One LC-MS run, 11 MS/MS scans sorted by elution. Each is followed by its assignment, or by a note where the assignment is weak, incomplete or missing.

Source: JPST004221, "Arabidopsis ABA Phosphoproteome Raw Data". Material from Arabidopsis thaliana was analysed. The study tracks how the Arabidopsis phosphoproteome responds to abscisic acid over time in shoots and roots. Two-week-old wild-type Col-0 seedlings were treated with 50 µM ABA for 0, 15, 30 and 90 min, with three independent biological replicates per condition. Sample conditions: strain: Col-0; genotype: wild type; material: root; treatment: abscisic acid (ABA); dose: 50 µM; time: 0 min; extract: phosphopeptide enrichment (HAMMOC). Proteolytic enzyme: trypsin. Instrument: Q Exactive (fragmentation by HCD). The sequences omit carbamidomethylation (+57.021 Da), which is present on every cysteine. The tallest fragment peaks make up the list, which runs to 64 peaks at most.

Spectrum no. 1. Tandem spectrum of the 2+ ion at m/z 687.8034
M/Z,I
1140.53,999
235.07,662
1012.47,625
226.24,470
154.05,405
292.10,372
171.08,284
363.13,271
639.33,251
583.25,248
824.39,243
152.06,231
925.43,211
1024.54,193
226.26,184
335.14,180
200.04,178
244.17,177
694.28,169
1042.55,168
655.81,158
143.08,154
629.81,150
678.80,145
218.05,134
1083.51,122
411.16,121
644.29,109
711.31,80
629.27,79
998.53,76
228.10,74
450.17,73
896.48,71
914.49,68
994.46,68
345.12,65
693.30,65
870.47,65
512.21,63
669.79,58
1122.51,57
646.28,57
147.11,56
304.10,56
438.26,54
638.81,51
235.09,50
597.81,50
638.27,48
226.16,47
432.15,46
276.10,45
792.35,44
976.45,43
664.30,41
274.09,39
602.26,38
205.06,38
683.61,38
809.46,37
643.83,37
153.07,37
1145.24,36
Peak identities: y1 +K at 147.11; y2 +P at 244.17; y3 +S(ph) at 411.16; y4 +T at 512.21; y5 +A at 583.25; y6 +Q at 711.31; y7 +L at 824.39; y8 +T at 925.43; y9 +S at 1012.47; y10 +A at 1083.51; y11 +G at 1140.53; y12^2 +M(ox) at 644.29; b2 +SM(ox) at 235.07; b3 +G at 292.10; b4 +A at 363.13; b5 +S at 450.17; b7 +TL at 664.30; b8 +Q at 792.35; y2-H2O at 226.16; y6-H2O at 693.30; y6-NH3 at 694.28; y9-H3PO4 at 914.49; y9-H2O at 994.46; y11-H3PO4 at 1042.55; y11-H2O at 1122.51; b2-CH4SO at 171.08; b3-CH4SO at 228.10; b3-H2O at 274.09; b4-H2O at 345.12; b5-H2O at 432.15; b7-H2O at 646.28; a4 at 335.14; parent-H3PO4^2 at 638.81; parent-CH4SO^2 at 655.81; parent-H2O^2 at 678.80; internal M(ox)G at 205.06; internal M(ox)GA at 276.10
What it could be:
* SM(ox)GASTLQATS(ph)PK - confident, 98%
PTMs: oxidation on M2 and phosphorylation on S11 | Backbone bonds with an ion: 12 of 12 | Species: Arabidopsis thaliana

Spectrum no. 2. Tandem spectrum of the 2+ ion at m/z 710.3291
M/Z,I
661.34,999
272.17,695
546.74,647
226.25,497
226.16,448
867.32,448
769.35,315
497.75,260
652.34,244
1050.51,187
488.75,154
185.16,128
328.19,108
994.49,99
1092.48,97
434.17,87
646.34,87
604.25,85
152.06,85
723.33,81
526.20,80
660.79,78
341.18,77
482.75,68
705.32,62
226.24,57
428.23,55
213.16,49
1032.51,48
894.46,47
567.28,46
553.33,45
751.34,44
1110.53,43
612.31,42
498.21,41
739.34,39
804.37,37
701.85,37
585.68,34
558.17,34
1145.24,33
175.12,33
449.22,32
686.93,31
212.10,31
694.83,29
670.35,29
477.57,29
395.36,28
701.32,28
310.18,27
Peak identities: y1 +R at 175.12; y2 +P at 272.17; y4 +SS(ph) at 526.20; y7 +PED at 867.32; y7^2 at 434.17; y8^2 +K at 498.21; y9 +P at 1092.48; y9^2 at 546.74; y10^2 +D at 604.25; b2 +VL at 213.16; b3 +D at 328.19; b5 +PK at 553.33; b8 +PED at 894.46; y4-H3PO4 at 428.23; y7-H3PO4 at 769.35; y8-H3PO4^2 at 449.22; y9-H3PO4 at 994.49; y9-H3PO4^2 at 497.75; b10-H3PO4 at 1050.51; a2 at 185.16; parent-H3PO4^2 at 661.34; parent-H2O^2 at 701.32; internal PK at 226.16; internal DPK at 341.18; internal PKPED at 567.28
What it could be:
* VLDPKPEDSS(ph)PR - probable, 95%
PTMs: phosphorylation on S10 | Backbone bonds with an ion: 7 of 11

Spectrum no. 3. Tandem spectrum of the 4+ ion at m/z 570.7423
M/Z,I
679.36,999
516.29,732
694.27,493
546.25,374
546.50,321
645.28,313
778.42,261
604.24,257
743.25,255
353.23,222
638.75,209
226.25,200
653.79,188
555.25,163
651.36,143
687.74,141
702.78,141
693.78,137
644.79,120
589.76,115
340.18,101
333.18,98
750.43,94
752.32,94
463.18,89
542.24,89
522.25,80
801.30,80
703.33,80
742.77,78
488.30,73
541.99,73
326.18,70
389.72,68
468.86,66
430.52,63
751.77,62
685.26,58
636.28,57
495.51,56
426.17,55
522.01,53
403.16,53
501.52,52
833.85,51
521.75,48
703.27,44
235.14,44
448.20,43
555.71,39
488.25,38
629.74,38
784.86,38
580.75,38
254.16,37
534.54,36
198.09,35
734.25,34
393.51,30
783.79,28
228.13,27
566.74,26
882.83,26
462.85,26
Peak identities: y3 +GEK at 333.18; y4 +D at 448.20; y9^2 at 555.71; y10^2 +P at 604.24; y10^3 at 403.16; y11^2 +S(ph) at 687.74; y12^2 +Q at 751.77; y12^3 at 501.52; y13^2 +V at 801.30; y13^3 at 534.54; y14^2 +Y at 882.83; b2 +RP at 254.16; b3 +V at 353.23; b4 +Y at 516.29; b5 +Y at 679.36; b5^2 at 340.18; b6 +V at 778.42; b6^2 at 389.72; y6-H2O at 734.25; y10-H3PO4^2 at 555.25; y11-H3PO4^2 at 638.75; y12-H3PO4^2 at 702.78; y12-H2O^2 at 742.77; y12-NH3^2 at 743.25; y14-H3PO4^2 at 833.85; b8-H3PO4^2 at 488.25; a4 at 488.30; a5 at 651.36; a6 at 750.43; parent-H3PO4^4 at 546.25; internal VQ at 228.13; parent-H3PO4^4 13C at 546.50
What it could be:
* RPVYYVQS(ph)PSRDS(ph)HDGEK - likely, 80%
* RPVYYVQS(ph)PS(ph)RDSHDGEK - unlikely, 15%
The site of the modification is ambiguous.

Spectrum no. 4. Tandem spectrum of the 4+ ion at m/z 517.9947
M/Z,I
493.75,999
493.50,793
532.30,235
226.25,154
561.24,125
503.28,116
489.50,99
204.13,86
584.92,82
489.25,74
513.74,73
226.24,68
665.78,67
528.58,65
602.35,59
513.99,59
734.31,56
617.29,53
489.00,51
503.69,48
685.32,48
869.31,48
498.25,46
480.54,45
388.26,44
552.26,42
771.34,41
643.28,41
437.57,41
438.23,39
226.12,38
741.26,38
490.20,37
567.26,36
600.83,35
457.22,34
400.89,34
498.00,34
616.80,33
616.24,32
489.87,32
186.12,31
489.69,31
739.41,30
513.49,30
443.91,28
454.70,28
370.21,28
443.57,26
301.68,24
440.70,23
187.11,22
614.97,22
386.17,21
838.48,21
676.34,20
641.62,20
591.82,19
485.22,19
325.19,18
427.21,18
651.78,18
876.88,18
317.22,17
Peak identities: y2 +GK at 204.13; y3 +L at 317.22; y4 +A at 388.26; y5 +D at 503.28; y6 +V at 602.35; y6^2 at 301.68; y7 +H at 739.41; y7^2 at 370.21; y8 +V at 838.48; y10^2 +PQ at 532.30; y11^2 +H at 600.83; y11^3 at 400.89; y12^3 +Q at 443.57; b6 at 741.26; b7 +Q at 869.31; b8^2 +H at 503.69; b10^2 +PQ at 616.24; b11^2 +V at 665.78; b12^2 +H at 734.31; b12^3 at 489.87; b14^3 +VD at 561.24; b15^2 +A at 876.88; b15^3 at 584.92; b17^3 +LG at 641.62; y2-H2O at 186.12; y2-NH3 at 187.11; y11-H2O^2 at 591.82; b4-H3PO4 at 427.21; b6-H3PO4 at 643.28; b7-H3PO4 at 771.34; b7-H3PO4^2 at 386.17; b8-H3PO4^2 at 454.70; b10-H3PO4^2 at 567.26; b12-H3PO4^2 at 685.32; parent-H3PO4^4 at 493.50; parent-H2O^4 at 513.49; parent-NH3^4 at 513.74; internal PQ at 226.12; internal PQV at 325.19; internal PQVHVD at 676.34; y12^3 13C at 443.91; b12^3 13C at 490.20; parent-H3PO4^4 13C at 493.75; parent-NH3^4 13C at 513.99
What it could be:
* SRNS(ph)SEQHPQVHVDALGK - possible, 50%
* S(ph)RNSSEQHPQVHVDALGK - unlikely, 30%
* SRNSS(ph)EQHPQVHVDALGK - unlikely, 15%
The site of the modification is ambiguous.

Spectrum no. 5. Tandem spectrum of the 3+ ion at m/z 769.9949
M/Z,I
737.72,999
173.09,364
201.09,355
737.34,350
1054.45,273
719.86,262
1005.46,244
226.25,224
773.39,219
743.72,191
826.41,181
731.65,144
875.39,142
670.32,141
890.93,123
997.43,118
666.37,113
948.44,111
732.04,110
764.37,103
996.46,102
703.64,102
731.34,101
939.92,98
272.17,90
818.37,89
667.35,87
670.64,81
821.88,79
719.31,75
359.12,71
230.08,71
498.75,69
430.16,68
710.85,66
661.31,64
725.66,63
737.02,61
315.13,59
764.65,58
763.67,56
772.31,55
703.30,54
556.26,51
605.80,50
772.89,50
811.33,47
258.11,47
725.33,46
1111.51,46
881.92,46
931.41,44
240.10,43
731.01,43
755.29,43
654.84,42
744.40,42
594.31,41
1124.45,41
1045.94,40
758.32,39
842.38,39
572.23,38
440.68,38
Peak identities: y7 at 842.38; y12^2 at 719.31; y14^2 +VV at 818.37; y15^2 +N at 875.39; y16^2 +E at 939.92; y17^2 +D at 997.43; y18^2 +N at 1054.45; y18^3 at 703.30; b2 +AE at 201.09; b3 +N at 315.13; b4 +D at 430.16; b7 +ENV at 772.31; y7-H3PO4 at 744.40; y9-H3PO4^2 at 498.75; y10-H3PO4 at 1111.51; y10-H3PO4^2 at 556.26; y11-H3PO4^2 at 605.80; y12-H3PO4^2 at 670.32; y13-H3PO4^2 at 719.86; y15-H3PO4^2 at 826.41; y16-H3PO4^2 at 890.93; y17-H3PO4^2 at 948.44; y18-H3PO4^2 at 1005.46; y18-NH3^2 at 1045.94; b7-NH3 at 755.29; b17-H2O^2 at 931.41; a2 at 173.09; parent-H3PO4^3 at 737.34; internal ND at 230.08; internal END at 359.12; y18^3 13C at 703.64
What it could be:
* AENDENVVEVDHDGVEKS(ph)SR - possible, 60%
* AENDENVVEVDHDGVEKSS(ph)R - unlikely, 35%
The site of the modification is ambiguous.

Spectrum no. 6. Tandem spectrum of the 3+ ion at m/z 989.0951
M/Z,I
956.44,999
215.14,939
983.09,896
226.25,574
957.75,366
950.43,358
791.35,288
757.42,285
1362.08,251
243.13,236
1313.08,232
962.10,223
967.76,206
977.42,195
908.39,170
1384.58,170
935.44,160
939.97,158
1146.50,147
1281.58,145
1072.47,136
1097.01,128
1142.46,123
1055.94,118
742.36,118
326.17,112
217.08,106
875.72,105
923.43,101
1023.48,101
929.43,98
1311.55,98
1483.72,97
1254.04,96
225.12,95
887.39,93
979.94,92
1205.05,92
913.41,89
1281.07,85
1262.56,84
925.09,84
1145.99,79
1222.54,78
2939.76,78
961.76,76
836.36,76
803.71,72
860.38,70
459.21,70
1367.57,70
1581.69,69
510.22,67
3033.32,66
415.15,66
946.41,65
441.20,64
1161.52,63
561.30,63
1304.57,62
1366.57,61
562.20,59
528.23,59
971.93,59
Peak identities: y4 at 561.30; y6 +PV at 757.42; y13 at 1581.69; y13^2 at 791.35; y16^2 +SHH at 971.93; y18^2 +SN at 1072.47; y19^2 +F at 1145.99; y21^2 +SE at 1254.04; y22^2 +D at 1311.55; y23^2 +T at 1362.08; y23^3 at 908.39; b2 +EI at 243.13; b4 +TD at 459.21; b12 at 1384.58; y13-H3PO4 at 1483.72; y13-H3PO4^2 at 742.36; y18-H3PO4^2 at 1023.48; y19-H3PO4^2 at 1097.01; y20-H3PO4^2 at 1161.52; y21-H3PO4^2 at 1205.05; y22-H3PO4^2 at 1262.56; y23-H3PO4^2 at 1313.08; b2-H2O at 225.12; b3-H2O at 326.17; b4-H2O at 441.20; b5-H2O at 528.23; b12-H2O at 1366.57; b19-H3PO4^2 at 1055.94; a2 at 215.14; parent-H3PO4^3 at 956.44; parent-CH4SO^3 at 967.76; parent-H2O^3 at 983.09; internal TD at 217.08; y19^2 13C at 1146.50; b12-H2O 13C at 1367.57
What it could be:
* EITDSEFSNSHHPQVDM(ox)AS(ph)PVREEK - probable, 90%
PTMs: oxidation on M17 and phosphorylation on S19 | Backbone bonds with an ion: 9 of 24

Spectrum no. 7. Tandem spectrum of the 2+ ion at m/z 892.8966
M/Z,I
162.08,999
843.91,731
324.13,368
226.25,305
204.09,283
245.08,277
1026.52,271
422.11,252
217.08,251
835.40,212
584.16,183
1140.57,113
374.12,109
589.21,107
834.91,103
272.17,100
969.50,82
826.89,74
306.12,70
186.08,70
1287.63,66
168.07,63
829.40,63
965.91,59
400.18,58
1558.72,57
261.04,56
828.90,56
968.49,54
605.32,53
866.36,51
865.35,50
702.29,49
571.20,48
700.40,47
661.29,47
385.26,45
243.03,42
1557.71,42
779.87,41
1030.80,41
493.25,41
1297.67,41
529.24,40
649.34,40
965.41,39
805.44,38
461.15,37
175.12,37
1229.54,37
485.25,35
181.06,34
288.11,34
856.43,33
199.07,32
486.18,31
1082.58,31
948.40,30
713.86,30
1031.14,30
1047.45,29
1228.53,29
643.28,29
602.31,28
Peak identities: y1 +R at 175.12; y2 +P at 272.17; y3 +I at 385.26; y6 +SVE at 700.40; y9 +PND at 1026.52; y10 +N at 1140.57; y11 +F at 1287.63; b4-H3PO4 at 400.18; b6-H3PO4 at 661.29; parent-H3PO4^2 at 843.91
What it could be:
* S(ph)SDKFNPNDSVEIPR - probable, 95%
PTMs: phosphorylation on S1 | Backbone bonds with an ion: 7 of 14 | Species: Arabidopsis thaliana

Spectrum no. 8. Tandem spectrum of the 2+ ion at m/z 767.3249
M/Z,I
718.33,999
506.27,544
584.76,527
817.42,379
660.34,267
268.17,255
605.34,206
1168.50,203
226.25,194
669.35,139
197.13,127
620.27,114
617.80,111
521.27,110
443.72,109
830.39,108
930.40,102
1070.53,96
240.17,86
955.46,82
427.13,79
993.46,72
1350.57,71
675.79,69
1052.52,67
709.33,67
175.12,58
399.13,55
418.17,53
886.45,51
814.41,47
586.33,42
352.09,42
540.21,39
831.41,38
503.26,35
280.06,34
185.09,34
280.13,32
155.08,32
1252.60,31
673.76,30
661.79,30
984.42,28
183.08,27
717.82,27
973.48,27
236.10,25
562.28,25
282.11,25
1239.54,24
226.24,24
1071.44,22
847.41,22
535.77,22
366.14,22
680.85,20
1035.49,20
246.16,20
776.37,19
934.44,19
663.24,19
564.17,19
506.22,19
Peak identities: y1 +R at 175.12; y2 +A at 246.16; y4 +PY at 506.27; y5 +V at 605.34; y7 +PD at 817.42; y8 +S(ph) at 984.42; y10 +PS at 1168.50; y10^2 at 584.76; y11 +A at 1239.54; y11^2 at 620.27; b3 +LT(ph)A at 366.14; y8-H3PO4 at 886.45; y8-H3PO4^2 at 443.72; y9-H3PO4 at 973.48; y10-H3PO4 at 1070.53; y10-H3PO4^2 at 535.77; y12-H3PO4^2 at 661.79; b2-H3PO4 at 197.13; b3-H3PO4 at 268.17; b9-H3PO4 at 930.40; parent-H3PO4^2 at 718.33; internal PS at 185.09; internal PSS(ph) at 352.09; internal PSS(ph)PD at 564.17; internal PSS(ph)PDV at 663.24
What it could be:
* LT(ph)APSS(ph)PDVPYAR - confident, 99%
PTMs: phosphorylation on T2 and phosphorylation on S6 | Backbone bonds with an ion: 8 of 12 | Species: Arabidopsis thaliana

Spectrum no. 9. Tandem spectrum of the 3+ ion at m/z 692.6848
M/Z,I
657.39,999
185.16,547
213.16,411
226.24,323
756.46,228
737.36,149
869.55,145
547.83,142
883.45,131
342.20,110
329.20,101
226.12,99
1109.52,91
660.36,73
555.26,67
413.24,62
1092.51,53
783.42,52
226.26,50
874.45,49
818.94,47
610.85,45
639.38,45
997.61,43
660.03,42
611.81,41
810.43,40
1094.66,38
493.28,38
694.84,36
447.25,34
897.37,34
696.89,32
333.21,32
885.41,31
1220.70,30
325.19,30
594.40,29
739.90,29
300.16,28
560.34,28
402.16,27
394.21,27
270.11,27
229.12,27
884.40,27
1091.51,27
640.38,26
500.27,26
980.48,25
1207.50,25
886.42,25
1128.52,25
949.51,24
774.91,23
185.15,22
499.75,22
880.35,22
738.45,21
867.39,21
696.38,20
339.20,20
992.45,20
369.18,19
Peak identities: y3 +SVK at 333.21; y4 +N at 447.25; y5 +L at 560.34; y6 +P at 657.39; y6^2 at 329.20; y7 +V at 756.46; y8 +L at 869.55; y9 +Q at 997.61; y10 +P at 1094.66; y10^2 at 547.83; b2 +IV at 213.16; b3 +E at 342.20; b4 +A at 413.24; b5 +S at 500.27; b12 at 1207.50; y6-H2O at 639.38; y7-H2O at 738.45; y12-H3PO4 at 1220.70; y12-H3PO4^2 at 610.85; y14-H3PO4^2 at 696.38; y15-H3PO4^2 at 739.90; y16-H3PO4^2 at 783.42; y17-H3PO4^2 at 818.94; y18-H3PO4^2 at 883.45; b10-H3PO4 at 884.40; b12-H3PO4 at 1109.52; a2 at 185.16; parent-H3PO4^3 at 660.03; internal PQ at 226.12; internal VE at 229.12; internal VEA at 300.16; internal PLN at 325.19; internal PQL at 339.20; parent-H3PO4^3 13C at 660.36; y14-H3PO4^2 13C at 696.89
What it could be:
* IVEASSGNGS(ph)PQLVPLNSVK - confident, 98%
PTMs: phosphorylation on S10 | Backbone bonds with an ion: 12 of 19

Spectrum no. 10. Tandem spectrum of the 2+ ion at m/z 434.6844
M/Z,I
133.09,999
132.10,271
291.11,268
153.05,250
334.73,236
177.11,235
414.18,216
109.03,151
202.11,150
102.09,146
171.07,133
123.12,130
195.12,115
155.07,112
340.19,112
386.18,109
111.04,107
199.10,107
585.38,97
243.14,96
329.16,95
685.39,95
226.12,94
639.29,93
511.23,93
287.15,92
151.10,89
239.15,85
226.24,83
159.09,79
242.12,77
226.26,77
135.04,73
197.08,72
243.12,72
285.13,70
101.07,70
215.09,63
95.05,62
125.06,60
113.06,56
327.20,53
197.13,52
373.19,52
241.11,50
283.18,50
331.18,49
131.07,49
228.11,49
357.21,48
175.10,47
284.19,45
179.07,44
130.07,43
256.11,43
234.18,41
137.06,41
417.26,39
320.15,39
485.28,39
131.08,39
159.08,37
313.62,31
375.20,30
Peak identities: y1 +L at 132.10; y3 +PQ at 357.21; b2 +SA at 159.08; y2-NH3 at 243.14; y3-NH3 at 340.19; b4-H3PO4 at 414.18; b5-H3PO4 at 511.23; b6-H3PO4 at 639.29; a2 at 131.08; Imm-Q at 101.07; Imm-W at 159.09
What it could be:
* SAS(ph)WPQL - probable, 85%
* S(ph)ASWPQL - unlikely, 10%
The site of the modification is ambiguous.
PTMs: phosphorylation on S3 | Backbone bonds with an ion: 3 of 6 | Species: Arabidopsis thaliana

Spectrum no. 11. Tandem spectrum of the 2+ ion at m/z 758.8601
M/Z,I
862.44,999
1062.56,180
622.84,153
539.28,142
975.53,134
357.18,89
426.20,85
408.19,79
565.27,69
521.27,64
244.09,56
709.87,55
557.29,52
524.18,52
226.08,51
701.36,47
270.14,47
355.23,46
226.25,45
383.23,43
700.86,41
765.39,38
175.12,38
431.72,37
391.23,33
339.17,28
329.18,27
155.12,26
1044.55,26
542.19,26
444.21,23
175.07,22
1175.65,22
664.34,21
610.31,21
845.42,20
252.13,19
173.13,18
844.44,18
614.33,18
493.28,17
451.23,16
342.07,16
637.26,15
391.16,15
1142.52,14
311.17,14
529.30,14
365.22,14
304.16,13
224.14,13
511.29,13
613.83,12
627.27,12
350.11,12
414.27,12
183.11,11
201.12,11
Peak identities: y1 +R at 175.12; y2 +E at 304.16; y3 +F at 451.23; y4 +N at 565.27; y5 +V at 664.34; y6 +T at 765.39; y7 +P at 862.44; y7^2 at 431.72; y8 +L at 975.53; y9 +S at 1062.56; y10 +L at 1175.65; b2 +SS at 175.07; b3 +S(ph) at 342.07; b5 +LS at 542.19; y7-H2O at 844.44; y7-NH3 at 845.42; y9-H2O at 1044.55; y11-H3PO4^2 at 622.84; b3-H3PO4 at 244.09; b4-H3PO4 at 357.18; b5-H3PO4 at 444.21; b5-H2O at 524.18; b6-H3PO4 at 557.29; b6-H2O at 637.26; parent-H3PO4^2 at 709.87; internal LS-CO at 173.13; internal LS-H2O at 183.11; internal LS at 201.12; internal NFE at 391.16
What it could be:
* SSS(ph)LSLPTVNFER - probable, 95%
PTMs: phosphorylation on S3 | Backbone bonds with an ion: 11 of 12